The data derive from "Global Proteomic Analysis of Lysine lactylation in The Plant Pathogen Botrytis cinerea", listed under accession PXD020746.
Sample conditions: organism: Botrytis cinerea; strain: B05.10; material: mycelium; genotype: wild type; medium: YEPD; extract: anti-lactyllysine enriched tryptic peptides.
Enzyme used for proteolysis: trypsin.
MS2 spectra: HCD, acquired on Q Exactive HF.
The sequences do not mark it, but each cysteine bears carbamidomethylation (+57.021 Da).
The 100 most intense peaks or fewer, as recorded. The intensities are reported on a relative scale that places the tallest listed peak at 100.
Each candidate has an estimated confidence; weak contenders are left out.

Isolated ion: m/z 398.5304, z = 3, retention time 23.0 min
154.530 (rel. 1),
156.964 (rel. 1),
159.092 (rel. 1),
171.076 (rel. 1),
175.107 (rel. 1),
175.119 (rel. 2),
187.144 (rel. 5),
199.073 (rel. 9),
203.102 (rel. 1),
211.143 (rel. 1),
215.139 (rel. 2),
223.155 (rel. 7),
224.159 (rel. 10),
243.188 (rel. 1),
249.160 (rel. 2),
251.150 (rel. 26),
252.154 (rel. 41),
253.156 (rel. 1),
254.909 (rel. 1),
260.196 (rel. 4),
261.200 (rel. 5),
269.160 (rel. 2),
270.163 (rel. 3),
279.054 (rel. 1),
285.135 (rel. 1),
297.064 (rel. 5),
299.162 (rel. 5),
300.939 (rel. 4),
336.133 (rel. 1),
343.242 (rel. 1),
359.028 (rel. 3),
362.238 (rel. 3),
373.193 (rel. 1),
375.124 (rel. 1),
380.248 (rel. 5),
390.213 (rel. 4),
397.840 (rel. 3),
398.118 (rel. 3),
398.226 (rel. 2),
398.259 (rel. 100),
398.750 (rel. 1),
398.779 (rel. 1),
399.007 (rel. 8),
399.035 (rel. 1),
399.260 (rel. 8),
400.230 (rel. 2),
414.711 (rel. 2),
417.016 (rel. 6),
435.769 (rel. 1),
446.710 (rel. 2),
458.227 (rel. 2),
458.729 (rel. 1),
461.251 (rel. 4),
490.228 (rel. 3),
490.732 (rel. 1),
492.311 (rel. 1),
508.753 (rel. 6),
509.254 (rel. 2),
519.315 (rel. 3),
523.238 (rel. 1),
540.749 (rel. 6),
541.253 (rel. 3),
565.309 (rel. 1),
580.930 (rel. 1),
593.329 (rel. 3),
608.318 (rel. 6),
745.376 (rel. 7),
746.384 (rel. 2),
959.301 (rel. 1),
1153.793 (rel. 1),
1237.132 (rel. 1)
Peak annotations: 390.213 is y3, 461.251 is y4, 608.318 is y5, 745.376 is y6, 373.193 is y6^2+, 446.710 is y7^2+, 490.228 is y8^2+, 540.749 is y9^2+, 215.139 is b2, 414.711 is y7-64^2+, 458.227 is y8-64^2+, 508.753 is y9-64^2+, 187.144 is a2, 159.092 is W immonium, 458.729 is y8-64^2+ M+1, 490.732 is y8^2+ M+1, 509.254 is y9-64^2+ M+1, 541.253 is y9^2+ M+1, 746.384 is y6 M+1
Proposed sequence: ITSM[+15.9949]HFAGWK
Confidence: 99%
Mass error: -0.5 ppm; Share of listed intensity explained: 17%; Cleavages seen: 7 of 9; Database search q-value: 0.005; Measured neutral mass: 1192.569 Da